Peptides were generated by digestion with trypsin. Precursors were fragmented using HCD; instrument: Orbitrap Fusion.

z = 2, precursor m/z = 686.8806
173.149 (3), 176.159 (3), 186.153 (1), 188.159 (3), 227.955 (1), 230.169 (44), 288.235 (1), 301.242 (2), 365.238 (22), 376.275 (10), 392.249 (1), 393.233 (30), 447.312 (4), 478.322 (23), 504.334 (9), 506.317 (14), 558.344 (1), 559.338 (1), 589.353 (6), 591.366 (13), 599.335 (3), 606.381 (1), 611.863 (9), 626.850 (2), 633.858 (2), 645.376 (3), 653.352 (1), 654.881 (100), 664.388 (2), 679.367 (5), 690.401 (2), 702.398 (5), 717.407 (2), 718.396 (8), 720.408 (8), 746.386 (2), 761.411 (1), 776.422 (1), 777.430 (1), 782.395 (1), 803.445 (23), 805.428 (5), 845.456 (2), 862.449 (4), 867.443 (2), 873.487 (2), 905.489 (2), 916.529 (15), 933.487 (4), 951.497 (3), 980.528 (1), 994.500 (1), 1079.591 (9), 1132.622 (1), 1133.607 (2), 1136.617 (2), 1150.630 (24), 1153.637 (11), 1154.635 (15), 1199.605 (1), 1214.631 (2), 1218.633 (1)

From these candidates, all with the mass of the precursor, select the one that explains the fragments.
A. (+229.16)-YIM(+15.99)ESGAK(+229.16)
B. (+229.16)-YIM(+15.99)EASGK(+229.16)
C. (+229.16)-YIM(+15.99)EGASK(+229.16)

A = (+229.16)-YIM(+15.99)ESGAK(+229.16). Count the b and y ions that match: 11 for A, 9 for B and 9 for C.

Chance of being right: 0.99
Peak annotations:
  376.275 y1
  447.312 y2
  504.334 y3
  591.366 y4
  720.408 y5
  867.443 y6
  980.528 y7
  393.233 b1
  506.317 b2
  653.352 b3
  782.395 b4
  702.398 y5-H2O
  803.445 y6-CH4SO
  916.529 y7-CH4SO
  589.353 b3-CH4SO
  718.396 b4-CH4SO
  805.428 b5-CH4SO
  862.449 b6-CH4SO
  933.487 b7-CH4SO
  365.238 a1
  478.322 a2
  654.881 precursor-CH4SO²⁺
  230.169 whole tag